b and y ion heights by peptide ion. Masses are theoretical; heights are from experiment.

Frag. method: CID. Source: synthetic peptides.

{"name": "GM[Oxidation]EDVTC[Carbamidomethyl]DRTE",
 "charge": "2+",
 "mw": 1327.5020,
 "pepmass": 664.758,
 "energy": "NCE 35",
 "x": [205.064, 249.108, 334.107, 391.161, 405.209, 449.134, 520.236, 540.708, 548.202, 562.730, 591.232, 636.248, 649.250, 680.267, 781.315, 809.280, 880.383, 924.307, 995.410, 1080.408, 1124.452, 1181.456],
 "rel": [4.0, 6.0, 5.0, 1.0, 8.0, 11.0, 20.0, 3.0, 31.0, 8.0, 40.0, 7.0, 14.0, 39.0, 100.0, 5.0, 18.0, 9.0, 23.0, 15.0, 26.0, 4.0],
 "assignment": ["b2", "y2", "b3", "y6++", "y3", "b4", "y4", "b9++", "b5", "y9++", "b10++", "y10++", "b6", "y5", "y6", "b7", "y7", "b8", "y8", "b9", "y9", "b10"]}

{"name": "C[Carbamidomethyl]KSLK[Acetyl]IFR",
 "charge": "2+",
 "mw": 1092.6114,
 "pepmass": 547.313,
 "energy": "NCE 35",
 "x": [175.119, 289.133, 322.187, 376.165, 435.271, 467.298, 489.249, 605.377, 659.354, 718.461, 772.439, 805.493, 919.507],
 "rel": [4.0, 13.0, 11.0, 5.0, 14.0, 9.0, 6.0, 17.0, 4.0, 23.0, 7.0, 100.0, 5.0],
 "assignment": ["y1", "b2", "y2", "b3", "y3", "y7++", "b4", "y4", "b5", "y5", "b6", "y6", "b7"]}

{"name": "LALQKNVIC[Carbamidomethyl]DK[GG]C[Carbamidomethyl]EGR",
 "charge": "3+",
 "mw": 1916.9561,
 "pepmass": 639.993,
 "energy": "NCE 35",
 "x": [185.128, 232.140, 261.110, 277.687, 298.213, 334.708, 361.183, 382.179, 384.242, 426.271, 439.693, 440.784, 519.708, 520.800, 521.214, 554.366, 576.250, 578.313, 625.784, 668.409, 682.806, 699.382, 746.853, 763.352, 767.477, 779.397, 810.883, 843.919, 867.425, 872.429, 878.378, 880.561, 902.943, 1038.409, 1040.592, 1155.619],
 "rel": [3.3, 11.1, 3.3, 1.1, 4.4, 4.4, 6.7, 18.9, 12.2, 7.8, 11.1, 2.2, 32.2, 10.0, 31.1, 4.4, 28.9, 88.9, 13.3, 5.6, 12.2, 2.2, 42.2, 17.8, 34.5, 7.8, 38.9, 16.7, 100.0, 6.7, 25.6, 27.8, 32.2, 28.9, 5.6, 6.7],
 "assignment": ["b2", "y2", "y4++", "b5++", "b3", "b6++", "y3", "y5++", "b7++", "b4", "y6++", "b8++", "y7++", "b9++", "y4", "b5", "y8++", "b10++", "y9++", "b6", "y10++", "b11++", "y11++", "y5", "b7", "b12++", "y12++", "b13++", "y13++", "b14++", "y6", "b8", "y14++", "y7", "b9", "b10"]}

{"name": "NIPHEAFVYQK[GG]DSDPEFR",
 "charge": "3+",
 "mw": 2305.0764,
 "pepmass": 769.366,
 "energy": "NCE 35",
 "x": [322.187, 548.283, 554.257, 618.286, 662.326, 663.310, 699.818, 721.365, 749.352, 750.342, 809.394, 822.886, 858.405, 865.369, 879.908, 908.462, 922.926, 991.456, 992.955, 1039.982, 1071.526, 1107.506, 1199.584],
 "rel": [18.5, 100.0, 14.8, 3.7, 3.7, 11.1, 22.2, 11.1, 3.7, 22.2, 7.4, 7.4, 7.4, 25.9, 37.0, 25.9, 7.4, 3.7, 7.4, 81.5, 11.1, 11.1, 7.4],
 "assignment": ["y2", "y4", "y8++", "y9++", "b6", "y5", "y10++", "b11++", "y11++", "y6", "b7", "y12++", "y13++", "y7", "b14++", "b8", "y14++", "y15++", "b16++", "y16++", "b9", "y8", "b10"]}

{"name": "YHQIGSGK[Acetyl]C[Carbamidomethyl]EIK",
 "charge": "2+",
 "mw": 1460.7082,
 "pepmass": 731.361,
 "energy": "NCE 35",
 "x": [260.197, 301.130, 388.702, 389.239, 429.188, 432.218, 457.230, 460.729, 517.271, 542.272, 549.270, 581.300, 599.294, 601.767, 649.830, 658.309, 686.326, 719.376, 743.347, 776.397, 863.429, 913.453, 920.451, 1033.535, 1073.483, 1161.593, 1202.526, 1298.652, 1315.610],
 "rel": [4.0, 80.0, 3.0, 2.0, 61.0, 3.0, 2.0, 2.0, 12.0, 30.0, 15.0, 7.0, 12.0, 10.0, 57.0, 18.0, 16.0, 17.0, 2.0, 16.0, 23.0, 10.0, 100.0, 74.0, 3.0, 88.0, 13.0, 3.0, 17.0],
 "assignment": ["y2", "b2", "y6++", "y3", "b3", "y7++", "b8++", "y8++", "y9++", "b4", "y4", "y10++", "b5", "b10++", "y11++", "b11++", "b6", "y5", "b7", "y6", "y7", "b8", "y8", "y9", "b9", "y10", "b10", "y11", "b11"]}

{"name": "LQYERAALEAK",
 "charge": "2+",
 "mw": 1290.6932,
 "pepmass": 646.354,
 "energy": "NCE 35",
 "x": [218.150, 242.150, 347.193, 405.213, 460.277, 473.261, 525.783, 531.314, 534.256, 537.783, 573.301, 589.812, 602.351, 690.357, 758.452, 761.394, 832.431, 887.495, 945.515, 1050.558, 1074.558, 1145.595],
 "rel": [22.0, 7.0, 4.0, 2.0, 7.0, 2.0, 10.0, 3.0, 1.0, 4.0, 2.0, 9.0, 4.0, 4.0, 10.0, 4.0, 16.0, 5.0, 26.0, 23.0, 100.0, 35.0],
 "assignment": ["y2", "b2", "y3", "b3", "y4", "b8++", "y9++", "y5", "b4", "b9++", "b10++", "y10++", "y6", "b5", "y7", "b6", "b7", "y8", "b8", "y9", "b9", "b10"]}

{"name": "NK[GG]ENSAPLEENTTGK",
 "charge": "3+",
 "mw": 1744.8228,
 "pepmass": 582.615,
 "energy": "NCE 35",
 "x": [305.182, 357.188, 379.675, 406.230, 428.201, 484.743, 486.231, 494.751, 520.273, 530.269, 549.265, 573.786, 613.786, 630.807, 649.315, 670.807, 687.306, 695.328, 721.331, 758.343, 771.855, 778.358, 891.442, 988.495],
 "rel": [1.0, 5.0, 6.0, 2.0, 3.0, 4.0, 12.0, 100.0, 3.0, 2.0, 6.0, 2.0, 1.0, 2.0, 7.0, 2.0, 4.0, 3.0, 2.0, 37.0, 4.0, 9.0, 3.0, 18.0],
 "assignment": ["y3", "b2", "b6++", "y4", "b7++", "b8++", "b3", "y9++", "y5", "y10++", "b9++", "y11++", "b10++", "y12++", "y6", "b11++", "b5", "y13++", "b12++", "b6", "b13++", "y7", "y8", "y9"]}